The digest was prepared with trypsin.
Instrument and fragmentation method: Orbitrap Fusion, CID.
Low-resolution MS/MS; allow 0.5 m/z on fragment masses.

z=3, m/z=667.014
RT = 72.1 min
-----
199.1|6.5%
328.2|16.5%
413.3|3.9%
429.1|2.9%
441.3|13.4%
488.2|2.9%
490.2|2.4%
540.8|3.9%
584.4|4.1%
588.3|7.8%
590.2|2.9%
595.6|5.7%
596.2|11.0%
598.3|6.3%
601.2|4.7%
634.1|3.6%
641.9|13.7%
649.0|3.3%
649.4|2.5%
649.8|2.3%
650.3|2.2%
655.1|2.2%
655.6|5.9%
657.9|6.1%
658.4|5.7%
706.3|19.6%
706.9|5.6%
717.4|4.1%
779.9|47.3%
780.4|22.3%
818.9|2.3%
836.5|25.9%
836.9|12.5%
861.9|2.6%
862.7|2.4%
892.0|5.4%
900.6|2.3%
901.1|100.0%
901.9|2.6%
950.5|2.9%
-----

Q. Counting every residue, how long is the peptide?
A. 19 residues long.

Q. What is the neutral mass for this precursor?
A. It is 1998.020 Da, since (m/z − 1.00728) × 3 gives that value.

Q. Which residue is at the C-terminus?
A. K, lysine.

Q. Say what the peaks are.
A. b2 (199.1), b3 (328.2), b4 (441.3), y10^2 (490.2), y11^2 (540.8), y5 (584.4), b5 (588.3), y12^2 (598.3), y13^2 (641.9), y14^2 (706.3), b6 (717.4), y15^2 (779.9), y16^2 (836.5), y17-18^2 (892.0), y17^2 (901.1), y18^2 (950.5)

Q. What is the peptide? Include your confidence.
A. VVEIFESDTPGAVAPPKDK
Match confidence: firm